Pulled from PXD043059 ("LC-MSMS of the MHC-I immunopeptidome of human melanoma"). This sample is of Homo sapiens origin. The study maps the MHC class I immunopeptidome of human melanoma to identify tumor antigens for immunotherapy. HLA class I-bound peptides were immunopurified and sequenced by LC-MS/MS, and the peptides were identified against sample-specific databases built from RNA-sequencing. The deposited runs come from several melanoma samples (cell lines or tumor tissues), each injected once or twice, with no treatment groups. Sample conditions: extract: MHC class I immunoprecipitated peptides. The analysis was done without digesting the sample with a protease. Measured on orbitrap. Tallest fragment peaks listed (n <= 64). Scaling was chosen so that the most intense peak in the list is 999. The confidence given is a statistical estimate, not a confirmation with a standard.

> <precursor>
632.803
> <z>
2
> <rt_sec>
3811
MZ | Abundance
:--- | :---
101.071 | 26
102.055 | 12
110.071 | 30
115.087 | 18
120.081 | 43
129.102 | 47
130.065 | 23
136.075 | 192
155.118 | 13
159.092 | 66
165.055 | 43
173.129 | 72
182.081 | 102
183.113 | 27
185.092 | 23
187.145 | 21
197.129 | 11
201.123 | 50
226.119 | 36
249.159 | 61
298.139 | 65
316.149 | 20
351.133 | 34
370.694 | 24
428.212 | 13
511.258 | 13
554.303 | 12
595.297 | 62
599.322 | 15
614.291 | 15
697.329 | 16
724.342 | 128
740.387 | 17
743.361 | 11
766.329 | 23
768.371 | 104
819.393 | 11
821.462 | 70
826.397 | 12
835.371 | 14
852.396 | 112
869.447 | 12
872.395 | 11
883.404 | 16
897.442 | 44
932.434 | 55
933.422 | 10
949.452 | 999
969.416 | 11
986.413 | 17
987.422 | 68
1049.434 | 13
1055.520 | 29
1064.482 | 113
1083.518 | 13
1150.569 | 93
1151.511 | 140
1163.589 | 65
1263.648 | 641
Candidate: LSDPQERAWY (confidence 0.99)
Modified residues: none | Formula: C57H81N15O18 | Calculated monoisotopic mass: 1263.5884 Da | Share of listed intensity explained: 60% | Bond coverage: 9 of 9 | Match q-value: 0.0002 | Species: Homo sapiens | Observed mass: 1263.591 Da
Peak assignments: 949.452 y7, 136.075 immonium Y, 1151.511 y9, 724.342 y5, 1064.482 y8, 852.396 y6, 182.081 y1, 173.129 a2, 159.092 immonium W, 298.139 b3-H2O, 595.297 y4, 932.434 y7-NH3, 201.123 b2, 897.442 b8, 226.119 PQ internal, 1055.520 a9, 183.113 b2-H2O, 101.071 immonium Q, 316.149 b3, 835.371 y6-NH3, 511.258 PQER internal, 1083.518 b9, 869.447 a8, 826.397 b7, 102.055 immonium E